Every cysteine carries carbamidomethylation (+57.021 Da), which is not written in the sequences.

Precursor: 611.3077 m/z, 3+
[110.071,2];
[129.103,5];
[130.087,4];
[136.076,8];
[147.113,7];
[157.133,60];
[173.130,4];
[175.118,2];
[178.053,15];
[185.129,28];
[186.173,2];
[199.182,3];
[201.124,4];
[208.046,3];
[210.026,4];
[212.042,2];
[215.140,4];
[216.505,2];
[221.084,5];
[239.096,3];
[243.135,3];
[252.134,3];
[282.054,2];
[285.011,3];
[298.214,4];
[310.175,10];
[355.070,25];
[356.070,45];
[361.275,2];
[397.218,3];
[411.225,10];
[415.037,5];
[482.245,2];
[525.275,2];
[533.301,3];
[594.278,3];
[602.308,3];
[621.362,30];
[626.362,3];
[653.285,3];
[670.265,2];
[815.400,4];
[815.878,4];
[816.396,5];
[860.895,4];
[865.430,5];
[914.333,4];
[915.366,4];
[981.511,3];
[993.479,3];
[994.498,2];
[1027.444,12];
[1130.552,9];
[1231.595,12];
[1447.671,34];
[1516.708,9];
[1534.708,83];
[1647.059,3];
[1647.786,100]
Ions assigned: 147.11 y1 +K | 310.18 y2 +Y | 411.23 y3 +T | 621.36 y5 +PI | 865.43 y7 +ED | 993.48 y8 +Q | 1130.55 y9 +H | 1231.60 y10 +T | 1447.67 y12 +SE | 1534.71 y13 +S | 1647.79 y14 +L | 185.13 b2 +AL | 298.21 b3 +L | 129.10 y1-H2O | 130.09 y1-NH3 | 1516.71 y13-H2O | 815.40 y14-H2O(2+) | 815.88 y14-NH3(2+) | 157.13 a2 | 173.13 int(LS-CO) | 201.12 int(LS) | 215.14 int(IT) | 110.07 immonium H | 136.08 immonium Y
Assignment: ALLSSETHQEDPITYK
Chance of being right: 99%
Formula: C80H126N20O29; Matched intensity: 70%; Bond coverage: 11 of 15; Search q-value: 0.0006; Protein: Helicase MOV-10 (MOV10, Q9HCE1); Residues: 399-414; Species: Homo sapiens; Observed mass: 1830.901 Da

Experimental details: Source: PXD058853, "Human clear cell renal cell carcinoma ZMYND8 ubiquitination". The sample was taken from Homo sapiens. Recorded for this sample: strain: HEK293T; material: cell lysate immunoprecipitate; genotype: overexpression of tagged ZMYND8, ubiquitin and SPOP. The digest was prepared with trypsin. The data come from LTQ Orbitrap Elite. Processing: isotope clusters collapsed and converted to charge 1; other peaks left as measured.